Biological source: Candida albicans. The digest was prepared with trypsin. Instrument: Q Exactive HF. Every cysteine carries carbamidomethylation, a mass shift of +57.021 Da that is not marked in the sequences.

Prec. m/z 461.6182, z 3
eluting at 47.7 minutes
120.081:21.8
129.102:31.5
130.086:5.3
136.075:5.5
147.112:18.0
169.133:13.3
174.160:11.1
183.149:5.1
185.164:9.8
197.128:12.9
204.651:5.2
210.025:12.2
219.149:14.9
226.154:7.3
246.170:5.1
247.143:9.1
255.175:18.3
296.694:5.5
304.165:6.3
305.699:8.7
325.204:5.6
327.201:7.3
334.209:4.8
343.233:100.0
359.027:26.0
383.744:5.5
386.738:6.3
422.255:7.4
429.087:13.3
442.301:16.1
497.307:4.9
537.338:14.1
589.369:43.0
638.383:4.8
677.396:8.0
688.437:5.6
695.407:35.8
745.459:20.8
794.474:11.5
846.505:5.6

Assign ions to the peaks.
147.11 = y1 +K, 343.23 = y3 +PV, 442.30 = y4 +V, 589.37 = y5 +F, 688.44 = y6 +V, 745.46 = y7 +G, 846.51 = y8 +T, 327.20 = b3 +TPK, 537.34 = b5 +PI, 638.38 = b6 +T, 695.41 = b7 +G, 794.47 = b8 +V, 129.10 = y1-H2O, 130.09 = y1-NH3, 677.40 = b7-H2O, 169.13 = VP-CO internal, 197.13 = VP internal, 219.15 = VF-CO internal, 226.15 = PK internal, 247.14 = VF internal, 304.17 = GVF internal, 120.08 = Imm-F

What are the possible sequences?
TPKPITGVFVPVK - near certain, 99%

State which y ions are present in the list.
y1, y3, y4, y5, y6, y7 and y8.